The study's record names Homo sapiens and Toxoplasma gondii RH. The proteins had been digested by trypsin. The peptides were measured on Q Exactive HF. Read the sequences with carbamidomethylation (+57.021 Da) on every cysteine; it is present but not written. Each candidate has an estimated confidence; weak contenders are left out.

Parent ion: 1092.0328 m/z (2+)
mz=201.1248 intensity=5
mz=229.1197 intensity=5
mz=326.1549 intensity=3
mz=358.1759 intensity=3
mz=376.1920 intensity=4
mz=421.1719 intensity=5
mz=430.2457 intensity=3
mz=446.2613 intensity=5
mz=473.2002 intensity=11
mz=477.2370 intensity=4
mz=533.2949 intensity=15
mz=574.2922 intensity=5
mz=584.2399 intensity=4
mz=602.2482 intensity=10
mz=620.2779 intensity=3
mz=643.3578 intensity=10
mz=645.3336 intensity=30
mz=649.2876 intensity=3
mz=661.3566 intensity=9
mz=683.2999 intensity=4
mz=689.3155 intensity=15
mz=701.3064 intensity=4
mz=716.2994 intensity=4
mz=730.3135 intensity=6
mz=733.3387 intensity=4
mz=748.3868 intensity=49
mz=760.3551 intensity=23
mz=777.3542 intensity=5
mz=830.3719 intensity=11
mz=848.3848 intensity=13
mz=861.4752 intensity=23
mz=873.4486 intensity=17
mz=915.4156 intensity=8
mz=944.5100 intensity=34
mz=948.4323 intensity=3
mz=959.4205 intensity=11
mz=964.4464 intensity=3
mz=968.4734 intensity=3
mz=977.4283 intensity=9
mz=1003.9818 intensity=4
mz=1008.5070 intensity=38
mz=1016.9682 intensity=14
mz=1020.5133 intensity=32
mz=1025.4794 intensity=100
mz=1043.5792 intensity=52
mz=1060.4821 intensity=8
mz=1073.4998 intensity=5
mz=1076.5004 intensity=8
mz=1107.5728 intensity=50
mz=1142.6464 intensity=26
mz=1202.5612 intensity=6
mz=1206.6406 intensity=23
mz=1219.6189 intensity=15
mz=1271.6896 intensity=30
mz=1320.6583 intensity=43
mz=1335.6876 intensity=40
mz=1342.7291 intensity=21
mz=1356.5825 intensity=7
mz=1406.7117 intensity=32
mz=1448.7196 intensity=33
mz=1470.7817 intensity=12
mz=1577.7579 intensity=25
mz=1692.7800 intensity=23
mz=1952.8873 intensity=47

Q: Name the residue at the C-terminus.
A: Lysine, symbol K.

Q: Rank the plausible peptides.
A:
#1 DIFTGDQAEVVM[Oxidation]ISQSGIEK (very strong)

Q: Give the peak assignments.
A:
* 446.2613 = y4
* 533.2949 = y5
* 661.3566 = y6
* 748.3868 = y7
* 861.4752 = y8
* 1008.5070 = y9
* 1107.5728 = y10
* 1206.6406 = y11
* 1335.6876 = y12
* 1406.7117 = y13
* 229.1197 = b2
* 376.1920 = b3
* 477.2370 = b4
* 649.2876 = b6
* 777.3542 = b7
* 848.3848 = b8
* 977.4283 = b9
* 1076.5004 = b10
* 944.5100 = y9-64
* 1043.5792 = y10-64
* 1142.6464 = y11-64
* 1271.6896 = y12-64
* 1342.7291 = y13-64
* 1470.7817 = y14-64
* 358.1759 = b3-18
* 830.3719 = b8-18
* 959.4205 = b9-18
* 201.1248 = a2
* 421.1719 = FTGD internal
Apparently also in the isolation window: MPPYDEQTQAFIDAAQEAR, charge 2, m/z 1091.00; its peaks: b3 326.1549, y6 645.3336, y8 873.4486, y9 1020.5133, y11 1219.6189, y12 1320.6583, y13 1448.7196, y14 1577.7579